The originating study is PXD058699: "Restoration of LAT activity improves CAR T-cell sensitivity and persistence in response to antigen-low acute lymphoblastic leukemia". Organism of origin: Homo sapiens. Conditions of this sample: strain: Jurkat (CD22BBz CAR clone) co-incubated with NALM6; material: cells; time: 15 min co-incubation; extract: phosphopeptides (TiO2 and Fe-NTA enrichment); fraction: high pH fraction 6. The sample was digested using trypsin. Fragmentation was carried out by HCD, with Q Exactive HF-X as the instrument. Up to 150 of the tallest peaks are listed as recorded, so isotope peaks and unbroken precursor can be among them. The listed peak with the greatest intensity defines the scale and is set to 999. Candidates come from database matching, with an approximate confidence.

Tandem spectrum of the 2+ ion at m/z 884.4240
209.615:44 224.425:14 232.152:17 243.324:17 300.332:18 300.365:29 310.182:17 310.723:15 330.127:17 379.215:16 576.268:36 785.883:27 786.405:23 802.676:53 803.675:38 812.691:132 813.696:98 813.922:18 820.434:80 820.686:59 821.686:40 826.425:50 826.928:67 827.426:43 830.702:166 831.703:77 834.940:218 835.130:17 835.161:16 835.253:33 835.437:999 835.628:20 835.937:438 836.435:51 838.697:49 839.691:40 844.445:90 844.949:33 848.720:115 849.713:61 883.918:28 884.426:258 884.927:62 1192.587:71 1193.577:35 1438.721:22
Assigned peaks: b2-H3PO4 = 232.152 | y2 = 310.182 | b2 = 330.127 | b3-H3PO4 = 379.215 | b4 = 576.268 | y6-NH3 = 820.434 | prec-H3PO4^2+ = 835.437 | prec-H3PO4^2+ iso1 = 835.937 | prec-H3PO4^2+ iso2 = 836.435 | prec^2+ = 884.426 | prec^2+ iso1 = 884.927 | b9 = 1192.587 | y11 = 1438.721
Candidates, best first:
1. R[+6.0201]S[+79.9663]FVPEEEK[+4.0251]HEER[+6.0201] | tentative
Observed mass: 1766.833 Da